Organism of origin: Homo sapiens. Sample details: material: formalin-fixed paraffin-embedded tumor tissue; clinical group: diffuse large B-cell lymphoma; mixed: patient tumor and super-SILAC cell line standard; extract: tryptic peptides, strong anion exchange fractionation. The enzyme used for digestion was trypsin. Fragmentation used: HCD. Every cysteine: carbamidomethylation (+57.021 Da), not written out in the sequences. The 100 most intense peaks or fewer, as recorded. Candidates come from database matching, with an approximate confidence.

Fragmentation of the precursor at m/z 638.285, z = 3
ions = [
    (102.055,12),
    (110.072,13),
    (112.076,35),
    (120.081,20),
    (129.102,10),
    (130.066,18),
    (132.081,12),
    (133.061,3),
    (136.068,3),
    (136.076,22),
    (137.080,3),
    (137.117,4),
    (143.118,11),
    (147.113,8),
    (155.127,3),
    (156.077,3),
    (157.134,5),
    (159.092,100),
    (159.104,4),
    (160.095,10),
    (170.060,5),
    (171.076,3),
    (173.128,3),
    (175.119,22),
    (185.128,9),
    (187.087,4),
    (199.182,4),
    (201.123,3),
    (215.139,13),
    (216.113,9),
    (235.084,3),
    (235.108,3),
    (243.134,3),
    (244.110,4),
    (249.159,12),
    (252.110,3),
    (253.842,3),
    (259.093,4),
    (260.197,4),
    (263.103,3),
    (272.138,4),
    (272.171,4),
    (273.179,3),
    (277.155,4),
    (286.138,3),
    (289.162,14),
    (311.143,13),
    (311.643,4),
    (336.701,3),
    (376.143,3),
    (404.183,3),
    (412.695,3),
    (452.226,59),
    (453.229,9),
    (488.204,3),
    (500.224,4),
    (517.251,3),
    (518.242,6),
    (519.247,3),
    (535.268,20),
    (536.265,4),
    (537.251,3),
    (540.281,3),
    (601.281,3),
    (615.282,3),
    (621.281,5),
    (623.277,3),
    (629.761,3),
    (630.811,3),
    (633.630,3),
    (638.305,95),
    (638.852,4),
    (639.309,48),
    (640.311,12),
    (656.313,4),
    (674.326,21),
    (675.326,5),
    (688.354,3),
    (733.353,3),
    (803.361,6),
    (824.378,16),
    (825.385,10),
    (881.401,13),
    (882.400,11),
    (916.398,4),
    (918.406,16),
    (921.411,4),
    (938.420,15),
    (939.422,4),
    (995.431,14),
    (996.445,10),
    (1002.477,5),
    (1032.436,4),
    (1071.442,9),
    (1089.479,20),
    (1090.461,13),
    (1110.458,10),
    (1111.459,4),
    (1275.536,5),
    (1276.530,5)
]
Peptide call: KQCSK[Acetyl]EDGGGWWYNR, 0.75; else [Acetyl]-KQCSKEDGGGWWYNR, 0.25
The doubt is over which residue is modified.
Protein's organism: Homo sapiens
Ion assignments for the leading candidate: 175.119 is y1 | 289.162 is y2 | 452.226 is y3 | 824.378 is y5 | 412.695 is y5^2+ | 881.401 is y6 | 938.420 is y7 | 995.431 is y8 | 1110.458 is y9 | 674.326 is b5 | 803.361 is b6 | 918.406 is b7 | 488.204 is b8^2+ | 1032.436 is b9 | 1089.479 is b10 | 1275.536 is b11 | 272.138 is y2-NH3 | 621.281 is y4-NH3 | 311.143 is y4-NH3^2+ | 404.183 is y5-NH3^2+ | 921.411 is y7-NH3 | 120.081 is b2-H2O^2+ | 656.313 is b5-H2O | 1071.442 is b10-H2O | 629.761 is b11-NH3^2+ | 102.055 is imm. E | 136.076 is imm. Y | 143.118 is imm. K(ac) | 159.092 is imm. W | 137.080 is imm. Y iso1 | 160.095 is imm. W iso1 | 311.643 is y4-NH3^2+ iso1 | 453.229 is y3 iso1 | 675.326 is b5 iso1 | 825.385 is y5 iso1 | 882.400 is y6 iso1 | 939.422 is y7 iso1 | 1111.459 is y9 iso1 | 1276.530 is b11 iso1